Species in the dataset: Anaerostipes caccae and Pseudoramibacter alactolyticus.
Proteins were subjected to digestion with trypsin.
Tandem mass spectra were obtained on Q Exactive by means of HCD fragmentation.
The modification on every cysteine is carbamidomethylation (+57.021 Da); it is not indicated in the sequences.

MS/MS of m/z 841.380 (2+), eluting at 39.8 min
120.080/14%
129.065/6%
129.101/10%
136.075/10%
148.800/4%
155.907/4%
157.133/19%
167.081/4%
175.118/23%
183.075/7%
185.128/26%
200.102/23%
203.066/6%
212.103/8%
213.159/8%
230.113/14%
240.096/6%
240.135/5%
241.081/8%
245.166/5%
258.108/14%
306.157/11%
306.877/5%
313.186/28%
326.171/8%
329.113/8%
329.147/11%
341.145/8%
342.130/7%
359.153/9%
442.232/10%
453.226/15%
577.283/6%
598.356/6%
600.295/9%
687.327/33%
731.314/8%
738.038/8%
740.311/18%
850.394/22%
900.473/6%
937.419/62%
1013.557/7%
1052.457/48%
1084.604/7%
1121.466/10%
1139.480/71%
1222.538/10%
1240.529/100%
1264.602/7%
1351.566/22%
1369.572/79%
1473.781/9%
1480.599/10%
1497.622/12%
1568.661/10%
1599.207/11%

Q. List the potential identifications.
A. IAQETSDSYSFFMR
P(correct): 0.99

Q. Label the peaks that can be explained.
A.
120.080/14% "Imm-F"
129.065/6% "n/a"
129.101/10% "n/a"
136.075/10% "Imm-Y"
148.800/4% "n/a"
155.907/4% "n/a"
157.133/19% "a2"
167.081/4% "n/a"
175.118/23% "y1"
183.075/7% "n/a"
185.128/26% "b2"
200.102/23% "int(AQ)"
203.066/6% "int(SD)"
212.103/8% "n/a"
213.159/8% "n/a"
230.113/14% "int(QE-CO)"
240.096/6% "int(QE-H2O)"
240.135/5% "n/a"
241.081/8% "n/a"
245.166/5% "n/a"
258.108/14% "int(QE)"
306.157/11% "y2"
306.877/5% "n/a"
313.186/28% "b3"
326.171/8% "n/a"
329.113/8% "n/a"
329.147/11% "int(AQE)"
341.145/8% "int(QET-H2O)"
342.130/7% "n/a"
359.153/9% "int(QET)"
442.232/10% "b4"
453.226/15% "y3"
577.283/6% "n/a"
598.356/6% "n/a"
600.295/9% "y4"
687.327/33% "y5"
731.314/8% "n/a"
738.038/8% "n/a"
740.311/18% "y12-H2O^2"
850.394/22% "y6"
900.473/6% "n/a"
937.419/62% "y7"
1013.557/7% "n/a"
1052.457/48% "y8"
1084.604/7% "n/a"
1121.466/10% "y9-H2O"
1139.480/71% "y9"
1222.538/10% "n/a"
1240.529/100% "y10"
1264.602/7% "n/a"
1351.566/22% "y11-H2O"
1369.572/79% "y11"
1473.781/9% "n/a"
1480.599/10% "y12-NH3"
1497.622/12% "y12"
1568.661/10% "y13"
1599.207/11% "n/a"

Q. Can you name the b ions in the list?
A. b2, b3 and b4.

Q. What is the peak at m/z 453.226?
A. The annotation at m/z 453.226 is y3, which stands for the last 3 residues (FMR), charge 1+.